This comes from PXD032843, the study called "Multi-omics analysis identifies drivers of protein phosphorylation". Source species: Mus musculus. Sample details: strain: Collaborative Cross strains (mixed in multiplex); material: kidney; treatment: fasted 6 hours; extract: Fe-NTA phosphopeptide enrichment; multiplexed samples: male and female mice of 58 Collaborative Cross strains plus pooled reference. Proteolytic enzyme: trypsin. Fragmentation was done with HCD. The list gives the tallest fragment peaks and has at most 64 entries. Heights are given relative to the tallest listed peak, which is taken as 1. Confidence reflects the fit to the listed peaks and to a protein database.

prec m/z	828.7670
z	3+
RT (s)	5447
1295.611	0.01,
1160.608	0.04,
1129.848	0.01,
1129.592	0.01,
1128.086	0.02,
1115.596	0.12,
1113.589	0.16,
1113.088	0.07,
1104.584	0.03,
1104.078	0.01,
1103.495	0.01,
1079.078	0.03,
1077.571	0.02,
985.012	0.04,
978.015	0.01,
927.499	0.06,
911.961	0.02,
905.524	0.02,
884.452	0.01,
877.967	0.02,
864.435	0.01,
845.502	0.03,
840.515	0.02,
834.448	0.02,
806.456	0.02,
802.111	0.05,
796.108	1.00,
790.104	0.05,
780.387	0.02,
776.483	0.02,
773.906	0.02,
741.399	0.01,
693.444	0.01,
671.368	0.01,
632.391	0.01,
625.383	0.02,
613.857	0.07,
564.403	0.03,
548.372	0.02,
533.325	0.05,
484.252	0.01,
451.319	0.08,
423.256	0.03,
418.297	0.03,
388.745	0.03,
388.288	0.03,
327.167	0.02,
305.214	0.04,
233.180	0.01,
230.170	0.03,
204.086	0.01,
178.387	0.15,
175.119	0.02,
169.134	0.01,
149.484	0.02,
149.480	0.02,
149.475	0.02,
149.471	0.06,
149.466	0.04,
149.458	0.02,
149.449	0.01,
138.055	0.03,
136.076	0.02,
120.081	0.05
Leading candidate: [+304.2071]-LDVSSVAS[+79.9663]DTERFELK[+304.2071]
Probability: 0.98
Not ruled out: none in contention
Modifications: a TMTpro tag on the N-terminus, phosphorylation on S8 and a TMTpro tag on K16 | Elemental formula: C93[13C]14H177N22[15N]4O38P | Mass error: -0.6 ppm | Explained intensity: 56% | Bonds covered: 11 of 15 | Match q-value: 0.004 | Protein's organism: Mus musculus | Stretches of unproven order: A7-S8, T10-R12
Assignments: y1 +K[+304.2071] = 451.32, y2 +L = 564.40, y3 +E = 693.44, y4 +F = 840.52, y7^2 +TER = 613.86, y8^2 +D = 671.37, b1 +[+304.2071]-L = 418.30, b2 +D = 533.33, b3 +V = 632.39, b5 +SS = 806.46, b6 +V = 905.52, y10-H3PO4^2 = 741.40, y12-H3PO4^2 = 834.45, y13-H3PO4^2 = 877.97, y14-H3PO4^2 = 927.50, y15-H3PO4^2 = 985.01, b9-H3PO4 = 1160.61, b12-H3PO4^2 = 773.91, b14-H3PO4^2 = 911.96, prec-H3PO4^3 = 796.11, imm. F = 120.08, whole tag = 305.21